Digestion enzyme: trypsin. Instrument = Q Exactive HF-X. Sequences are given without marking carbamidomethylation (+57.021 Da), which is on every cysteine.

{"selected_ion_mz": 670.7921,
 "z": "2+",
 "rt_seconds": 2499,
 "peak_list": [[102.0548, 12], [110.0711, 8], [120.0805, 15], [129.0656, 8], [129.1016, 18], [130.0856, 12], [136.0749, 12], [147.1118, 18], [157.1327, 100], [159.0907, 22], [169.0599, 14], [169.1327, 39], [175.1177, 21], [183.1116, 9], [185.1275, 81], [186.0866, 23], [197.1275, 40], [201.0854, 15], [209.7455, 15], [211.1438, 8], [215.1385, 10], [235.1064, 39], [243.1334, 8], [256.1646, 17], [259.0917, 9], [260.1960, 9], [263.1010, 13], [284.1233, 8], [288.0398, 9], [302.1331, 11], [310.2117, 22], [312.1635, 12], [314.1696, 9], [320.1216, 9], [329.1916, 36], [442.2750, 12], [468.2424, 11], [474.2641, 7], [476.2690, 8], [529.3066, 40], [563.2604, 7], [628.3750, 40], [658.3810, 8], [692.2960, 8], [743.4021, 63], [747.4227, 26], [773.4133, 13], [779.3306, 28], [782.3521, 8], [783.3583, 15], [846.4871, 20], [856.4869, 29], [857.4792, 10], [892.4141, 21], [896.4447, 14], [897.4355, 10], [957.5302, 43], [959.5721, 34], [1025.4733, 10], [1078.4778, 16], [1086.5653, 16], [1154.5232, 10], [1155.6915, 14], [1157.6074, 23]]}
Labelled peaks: Imm-E 102.0548; Imm-F 120.0805; y1 175.1177; a2 235.1064; b2 263.1010; b3 320.1216; y4 563.2604; y5 692.2960; y6 779.3306; y7 892.4141; y9 1078.4778
Leading candidate: DFGELSEEVCR
Certainty: fairly confident
Precursor mass error: -1.3 ppm
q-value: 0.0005
Precursor neutral mass: 1339.570 Da
Order taken from the database: D1-F2, E8-C10
Another precursor seems to contribute: LAAETIDVSLPGR/2 at m/z 671.37, with b2 185.1275; b3 256.1646; y3 329.1916; y4 442.2750; y5 529.3066; y6 628.3750; y7 743.4021; y8 856.4869; y9 957.5302; y10 1086.5653; y11 1157.6074